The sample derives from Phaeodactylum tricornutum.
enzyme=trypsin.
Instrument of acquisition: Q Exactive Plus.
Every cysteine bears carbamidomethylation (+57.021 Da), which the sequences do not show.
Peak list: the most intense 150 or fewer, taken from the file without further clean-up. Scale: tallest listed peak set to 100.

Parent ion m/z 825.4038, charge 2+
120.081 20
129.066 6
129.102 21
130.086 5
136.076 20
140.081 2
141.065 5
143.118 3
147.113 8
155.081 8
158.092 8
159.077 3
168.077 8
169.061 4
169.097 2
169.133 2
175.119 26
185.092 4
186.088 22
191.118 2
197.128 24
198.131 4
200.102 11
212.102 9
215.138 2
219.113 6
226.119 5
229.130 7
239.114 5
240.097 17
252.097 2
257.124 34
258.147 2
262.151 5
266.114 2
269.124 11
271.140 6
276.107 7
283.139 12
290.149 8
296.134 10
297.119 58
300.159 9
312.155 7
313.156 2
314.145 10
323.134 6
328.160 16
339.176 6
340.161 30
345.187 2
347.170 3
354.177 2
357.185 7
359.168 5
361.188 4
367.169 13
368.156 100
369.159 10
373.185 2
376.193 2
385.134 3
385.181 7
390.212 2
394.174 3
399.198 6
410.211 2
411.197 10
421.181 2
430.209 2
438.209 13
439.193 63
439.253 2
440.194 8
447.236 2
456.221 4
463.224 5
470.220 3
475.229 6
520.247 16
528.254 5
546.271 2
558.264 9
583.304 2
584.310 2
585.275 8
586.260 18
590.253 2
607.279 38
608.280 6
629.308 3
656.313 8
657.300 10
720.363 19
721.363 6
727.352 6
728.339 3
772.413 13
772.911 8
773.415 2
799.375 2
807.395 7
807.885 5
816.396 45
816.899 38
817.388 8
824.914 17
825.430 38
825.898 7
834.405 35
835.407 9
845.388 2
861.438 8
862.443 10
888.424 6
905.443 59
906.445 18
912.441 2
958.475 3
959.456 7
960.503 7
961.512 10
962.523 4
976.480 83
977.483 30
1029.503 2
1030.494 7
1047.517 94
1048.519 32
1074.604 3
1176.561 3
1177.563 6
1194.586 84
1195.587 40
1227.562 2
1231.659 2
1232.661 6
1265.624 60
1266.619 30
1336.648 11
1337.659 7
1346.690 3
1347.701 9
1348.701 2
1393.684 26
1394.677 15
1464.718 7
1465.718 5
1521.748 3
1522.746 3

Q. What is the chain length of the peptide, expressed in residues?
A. Residue count: 18.

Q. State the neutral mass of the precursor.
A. 1648.793 Da [(m/z − 1.00728) × 2].

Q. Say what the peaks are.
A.
m/z 175.119: y(1)
m/z 262.151: y(2)
m/z 376.193: y(3)
m/z 463.224: y(4)
m/z 520.247: y(5)
m/z 607.279: y(6)
m/z 720.363: y(7)
m/z 834.405: y(8)
m/z 905.443: y(9)
m/z 976.480: y(10)
m/z 1047.517: y(11)
m/z 1194.586: y(12)
m/z 1265.624: y(13)
m/z 1336.648: y(14)
m/z 1393.684: y(15)
m/z 1464.718: y(16)
m/z 1521.748: y(17)
m/z 186.088: b(2)
m/z 257.124: b(3)
m/z 314.145: b(4)
m/z 385.181: b(5)
m/z 456.221: b(6)
m/z 816.396: b(10)
m/z 359.168: y(3)-NH3
m/z 590.253: y(6)-NH3
m/z 888.424: y(9)-NH3
m/z 958.475: y(10)-H2O
m/z 959.456: y(10)-NH3
m/z 1029.503: y(11)-H2O
m/z 1030.494: y(11)-NH3
m/z 1177.563: y(12)-NH3
m/z 168.077: b(2)-H2O
m/z 169.061: b(2)-NH3
m/z 239.114: b(3)-H2O
m/z 240.097: b(3)-NH3
m/z 296.134: b(4)-H2O
m/z 297.119: b(4)-NH3
m/z 367.169: b(5)-H2O
m/z 368.156: b(5)-NH3
m/z 438.209: b(6)-H2O
m/z 439.193: b(6)-NH3
m/z 585.275: b(7)-H2O
m/z 586.260: b(7)-NH3
m/z 656.313: b(8)-H2O
m/z 657.300: b(8)-NH3
m/z 727.352: b(9)-H2O
m/z 728.339: b(9)-NH3
m/z 799.375: b(10)-NH3
m/z 158.092: a(2)
m/z 229.130: a(3)
m/z 357.185: a(5)
m/z 129.066: int GA
m/z 191.118: int AF-CO
m/z 200.102: int AGA
m/z 219.113: int AF
m/z 258.147: int LSG
m/z 271.140: int AGAA
m/z 290.149: int AAF
m/z 328.160: int AAAN
m/z 347.170: int GAAF
m/z 361.188: int AAFA
m/z 120.081: imm. F
m/z 369.159: b(5)-NH3 M+1
m/z 440.194: b(6)-NH3 M+1
m/z 608.280: y(6) M+1
m/z 721.363: y(7) M+1
m/z 835.407: y(8) M+1
m/z 906.445: y(9) M+1
m/z 977.483: y(10) M+1
m/z 1048.519: y(11) M+1
m/z 1195.587: y(12) M+1
m/z 1266.619: y(13) M+1
m/z 1337.659: y(14) M+1
m/z 1394.677: y(15) M+1
m/z 1465.718: y(16) M+1
m/z 1522.746: y(17) M+1

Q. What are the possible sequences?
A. QGAGAAFAAANLSGSNSR - very strong, 99%

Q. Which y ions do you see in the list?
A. y1, y2, y3, y4, y5, y6, y7, y8, y9, y10, y11, y12, y13, y14, y15, y16 and y17.

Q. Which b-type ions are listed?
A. b2, b3, b4, b5, b6 and b10.

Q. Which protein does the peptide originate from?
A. Uncharacterized protein (PHATRDRAFT_bd1686, B7S450), residues 201 to 218.